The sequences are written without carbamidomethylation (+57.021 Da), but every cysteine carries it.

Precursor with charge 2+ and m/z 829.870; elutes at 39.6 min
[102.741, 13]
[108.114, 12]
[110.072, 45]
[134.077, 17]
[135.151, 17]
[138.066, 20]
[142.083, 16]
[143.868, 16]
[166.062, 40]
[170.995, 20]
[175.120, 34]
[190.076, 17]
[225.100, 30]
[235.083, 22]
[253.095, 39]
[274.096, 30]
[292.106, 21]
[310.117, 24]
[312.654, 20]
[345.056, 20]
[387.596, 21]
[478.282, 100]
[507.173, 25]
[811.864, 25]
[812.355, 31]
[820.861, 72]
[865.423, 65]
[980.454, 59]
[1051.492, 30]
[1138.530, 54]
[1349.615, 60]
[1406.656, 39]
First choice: [Formyl]-HSGPNSADSANDGFVR, 85%
Formula: C67H99N23O27
Monoisotopic mass: 1657.7081 Da
Intensity explained: 72%
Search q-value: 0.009
From protein: Heterogeneous nuclear ribonucleoprotein F (HNRNPF, P52597)
Protein positions: 99-114
Measured neutral mass: 1657.725 Da
Peak annotations: {"175.120": "y1", "478.282": "y4", "865.423": "y8", "980.454": "y9", "1051.492": "y10", "1138.530": "y11", "1349.615": "y13", "1406.656": "y14", "166.062": "b1", "253.095": "b2", "310.117": "b3", "235.083": "b2-H2O", "292.106": "b3-H2O", "138.066": "a1", "225.100": "a2", "820.861": "parent-H2O²⁺", "110.072": "imm H"}

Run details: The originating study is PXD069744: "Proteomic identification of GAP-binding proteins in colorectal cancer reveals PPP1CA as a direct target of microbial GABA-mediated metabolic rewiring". organism=Homo sapiens. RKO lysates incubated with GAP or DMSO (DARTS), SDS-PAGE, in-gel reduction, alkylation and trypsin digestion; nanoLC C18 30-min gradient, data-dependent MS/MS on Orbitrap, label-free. The proteins had been digested by trypsin. Tandem mass spectra were obtained on Orbitrap Fusion Lumos by means of HCD fragmentation.